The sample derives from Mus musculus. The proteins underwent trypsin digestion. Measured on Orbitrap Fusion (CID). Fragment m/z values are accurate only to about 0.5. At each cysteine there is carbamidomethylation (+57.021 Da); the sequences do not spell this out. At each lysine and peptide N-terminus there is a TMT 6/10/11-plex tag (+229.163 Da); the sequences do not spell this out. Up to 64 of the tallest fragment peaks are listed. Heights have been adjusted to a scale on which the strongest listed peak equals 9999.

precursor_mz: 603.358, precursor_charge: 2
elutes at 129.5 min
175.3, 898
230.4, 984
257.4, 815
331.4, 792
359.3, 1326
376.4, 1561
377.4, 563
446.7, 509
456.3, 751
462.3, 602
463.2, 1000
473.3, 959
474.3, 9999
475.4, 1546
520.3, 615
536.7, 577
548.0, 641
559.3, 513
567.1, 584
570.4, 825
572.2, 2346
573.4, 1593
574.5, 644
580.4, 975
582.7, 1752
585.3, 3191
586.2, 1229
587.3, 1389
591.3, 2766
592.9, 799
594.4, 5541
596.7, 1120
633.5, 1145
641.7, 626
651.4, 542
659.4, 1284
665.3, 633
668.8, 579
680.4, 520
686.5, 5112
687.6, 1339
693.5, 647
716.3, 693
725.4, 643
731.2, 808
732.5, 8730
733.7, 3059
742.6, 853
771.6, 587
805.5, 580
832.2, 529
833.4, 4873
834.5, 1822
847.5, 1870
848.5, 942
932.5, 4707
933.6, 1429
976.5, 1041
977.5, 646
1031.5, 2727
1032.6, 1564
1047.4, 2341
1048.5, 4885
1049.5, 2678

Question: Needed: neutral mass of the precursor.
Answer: 1204.701 Da, calculated as (m/z − 1.00728) × 2.

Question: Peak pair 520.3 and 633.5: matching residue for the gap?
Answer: Peak-to-peak difference 113.2; matches leucine or isoleucine (L/I), residue mass 113.1.

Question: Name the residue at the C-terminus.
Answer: Arginine (R)

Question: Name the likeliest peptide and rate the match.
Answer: EDVLFVVR [confident]

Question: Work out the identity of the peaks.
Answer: 175.3: y1, 331.4: a1, 359.3: b1, 456.3: b2-H2O, 474.3: b2, 475.4: b2+i, 520.3: y4, 594.4: prec-H2O^2, 633.5: y5, 686.5: b4, 687.6: b4+i, 732.5: y6, 733.7: y6+i, 805.5: a5, 833.4: b5, 834.5: b5+i, 847.5: y7, 848.5: y7+i, 932.5: b6, 933.6: b6+i, 1031.5: b7, 1032.6: b7+i

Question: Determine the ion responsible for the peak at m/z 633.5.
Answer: The peak at m/z 633.5 belongs to y5, i.e. the last 5 residues (LFVVR), charge 1+.